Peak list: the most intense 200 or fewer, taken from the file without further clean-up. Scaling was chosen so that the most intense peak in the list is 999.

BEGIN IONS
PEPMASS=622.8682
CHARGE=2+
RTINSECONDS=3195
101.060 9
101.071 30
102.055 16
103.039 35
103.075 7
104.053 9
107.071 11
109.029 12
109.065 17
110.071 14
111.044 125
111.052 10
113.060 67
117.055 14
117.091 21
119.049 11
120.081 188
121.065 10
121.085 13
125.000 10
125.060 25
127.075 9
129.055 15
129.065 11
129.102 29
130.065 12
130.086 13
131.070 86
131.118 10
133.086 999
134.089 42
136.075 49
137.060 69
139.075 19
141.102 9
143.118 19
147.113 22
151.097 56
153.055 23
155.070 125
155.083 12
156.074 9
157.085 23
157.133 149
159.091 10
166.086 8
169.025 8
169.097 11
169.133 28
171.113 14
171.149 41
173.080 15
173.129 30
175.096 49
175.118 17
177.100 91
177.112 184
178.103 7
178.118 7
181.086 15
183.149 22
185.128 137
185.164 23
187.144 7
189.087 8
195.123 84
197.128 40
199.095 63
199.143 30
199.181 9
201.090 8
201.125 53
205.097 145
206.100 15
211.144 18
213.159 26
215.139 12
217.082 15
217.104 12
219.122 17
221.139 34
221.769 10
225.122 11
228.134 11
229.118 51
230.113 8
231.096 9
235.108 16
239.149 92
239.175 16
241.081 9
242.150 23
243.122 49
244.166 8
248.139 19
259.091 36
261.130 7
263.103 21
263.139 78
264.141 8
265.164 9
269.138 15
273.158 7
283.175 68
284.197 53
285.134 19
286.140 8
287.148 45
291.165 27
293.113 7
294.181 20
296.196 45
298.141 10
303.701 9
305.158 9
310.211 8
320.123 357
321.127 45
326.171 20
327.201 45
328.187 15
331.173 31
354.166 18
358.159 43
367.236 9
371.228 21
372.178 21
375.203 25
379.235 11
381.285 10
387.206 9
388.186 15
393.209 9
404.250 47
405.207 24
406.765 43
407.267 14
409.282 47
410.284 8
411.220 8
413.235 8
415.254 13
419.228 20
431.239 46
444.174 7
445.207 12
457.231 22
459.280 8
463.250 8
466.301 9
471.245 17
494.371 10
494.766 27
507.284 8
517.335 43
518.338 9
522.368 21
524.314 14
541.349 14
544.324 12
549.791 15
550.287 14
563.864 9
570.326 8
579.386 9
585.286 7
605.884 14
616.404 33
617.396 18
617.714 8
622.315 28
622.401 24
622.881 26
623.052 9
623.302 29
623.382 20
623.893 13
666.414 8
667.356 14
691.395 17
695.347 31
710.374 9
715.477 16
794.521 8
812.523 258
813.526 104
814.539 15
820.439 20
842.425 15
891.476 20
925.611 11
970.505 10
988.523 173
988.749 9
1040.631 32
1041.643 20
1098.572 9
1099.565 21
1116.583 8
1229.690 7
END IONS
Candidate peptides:
#1 GFDLPVVLLGSK	confident
Elemental formula: C59H97N13O16; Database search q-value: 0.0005
Labelled peaks: [(120.08, "Imm-F"), (121.09, "Imm-F isotope"), (129.10, "y1-H2O"), (130.09, "y1-NH3"), (147.11, "y1"), (177.10, "a2"), (178.10, "a2 isotope"), (205.10, "b2"), (206.10, "b2 isotope"), (273.16, "y3-H2O"), (284.20, "int(LLG)"), (291.17, "y3"), (296.20, "int(PVV)"), (310.21, "int(LPV)"), (320.12, "b3"), (321.13, "b3 isotope"), (326.17, "int(DLP)"), (371.23, "int(LLGS)"), (404.25, "y4"), (406.77, "y8^2"), (407.27, "y8^2 isotope"), (409.28, "int(LPVV)"), (410.28, "int(LPVV) isotope"), (517.34, "y5"), (518.34, "y5 isotope"), (522.37, "int(PVVLL)"), (579.39, "int(PVVLLG)"), (616.40, "y6"), (715.48, "y7"), (794.52, "y8-H2O"), (812.52, "y8"), (813.53, "y8 isotope"), (925.61, "y9"), (1040.63, "y10"), (1041.64, "y10 isotope")]

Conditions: Origin (species): Arabidopsis thaliana. Conditions of this sample: material: anthers; time: flower stage 12-15; genotype: QQS overexpression (35S:QQS-Flag); extract: anti-FLAG immunoprecipitation. Protease for the digest: trypsin. Mass spectrometer: LTQ. Fragmentation method: HCD.